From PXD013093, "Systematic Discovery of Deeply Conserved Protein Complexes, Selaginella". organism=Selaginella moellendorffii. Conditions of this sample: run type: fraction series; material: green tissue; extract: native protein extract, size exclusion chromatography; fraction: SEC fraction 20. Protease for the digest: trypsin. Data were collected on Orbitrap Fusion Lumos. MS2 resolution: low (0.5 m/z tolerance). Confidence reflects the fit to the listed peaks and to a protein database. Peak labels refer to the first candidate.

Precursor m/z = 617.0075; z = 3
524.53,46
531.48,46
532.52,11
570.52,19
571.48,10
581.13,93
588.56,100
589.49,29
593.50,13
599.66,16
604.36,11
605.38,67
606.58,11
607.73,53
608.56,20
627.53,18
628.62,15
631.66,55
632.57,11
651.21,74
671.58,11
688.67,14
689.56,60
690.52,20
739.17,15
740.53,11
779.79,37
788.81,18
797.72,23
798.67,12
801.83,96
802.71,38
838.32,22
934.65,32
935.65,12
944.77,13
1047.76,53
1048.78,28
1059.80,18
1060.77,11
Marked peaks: y5 = 531.48, y6 = 588.56, y7 = 689.56, b8 = 934.65, b9 = 1047.76, b9^2 = 524.53, b10^2 = 581.13, b11^2 = 631.66, b13^2 = 688.67, b14^2 = 739.17, b15^2 = 788.81, b16^2 = 838.32, y6-H2O = 570.52, y7-H2O = 671.58, b12-H2O^2 = 651.21, b15-H2O^2 = 779.79, y5 iso1 = 532.52, y6 iso1 = 589.49, y7 iso1 = 690.52, b8 iso1 = 935.65, b9 iso1 = 1048.78
Proposed sequence: TQYLEDIAILTGGTVVR
Confidence: good
Other possibilities: nothing close
Modified residues: none
Elemental formula: C82H137N21O27
Theoretical neutral mass: 1847.9993 Da
Explained intensity: 63%
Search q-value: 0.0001
Neutral mass: 1848.001 Da